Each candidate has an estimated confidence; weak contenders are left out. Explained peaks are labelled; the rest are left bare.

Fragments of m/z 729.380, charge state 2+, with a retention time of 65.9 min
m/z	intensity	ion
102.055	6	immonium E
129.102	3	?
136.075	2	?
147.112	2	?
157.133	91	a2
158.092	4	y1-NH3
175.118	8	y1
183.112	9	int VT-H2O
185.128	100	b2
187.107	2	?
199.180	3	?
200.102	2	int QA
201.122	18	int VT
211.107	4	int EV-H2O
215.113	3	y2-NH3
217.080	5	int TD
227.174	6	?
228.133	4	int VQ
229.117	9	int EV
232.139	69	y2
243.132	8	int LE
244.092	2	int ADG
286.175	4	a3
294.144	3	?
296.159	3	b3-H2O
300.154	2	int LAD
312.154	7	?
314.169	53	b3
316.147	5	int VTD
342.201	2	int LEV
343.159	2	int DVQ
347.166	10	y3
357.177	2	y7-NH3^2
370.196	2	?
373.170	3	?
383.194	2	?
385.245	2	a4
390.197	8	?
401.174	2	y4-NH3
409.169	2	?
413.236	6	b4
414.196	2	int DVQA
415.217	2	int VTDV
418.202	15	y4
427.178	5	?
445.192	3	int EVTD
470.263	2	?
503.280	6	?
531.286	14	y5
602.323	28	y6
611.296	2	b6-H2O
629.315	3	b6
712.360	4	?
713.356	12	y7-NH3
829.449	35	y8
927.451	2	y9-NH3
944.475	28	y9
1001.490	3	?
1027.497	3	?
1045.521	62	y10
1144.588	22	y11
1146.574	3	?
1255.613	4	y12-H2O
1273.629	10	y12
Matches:
* ALEVTDVQALADGR: 99%
Cleavages seen: 11 of 13; Protein: Putative Peptidase S49, signal peptide peptidase SppA (NITMOv2_0360, A0A0K2G741); Position in protein: 211-224; Species: Nitrospira moscoviensis; Order taken from the database: A1-L2, V7-Q8

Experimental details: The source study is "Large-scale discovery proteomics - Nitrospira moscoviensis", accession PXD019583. Species: Nitrospira moscoviensis. Sample details: run type: fraction series; strain: M-1; genome: NZ_CP011801.1; material: cells; medium: NOB mineral salts medium with nitrite; setting: membrane bioreactor, steady state; extract: soluble protein fraction, high pH reversed-phase fractionated; fraction: high pH fraction 3. Digestion enzyme: trypsin. Recorded on Q Exactive.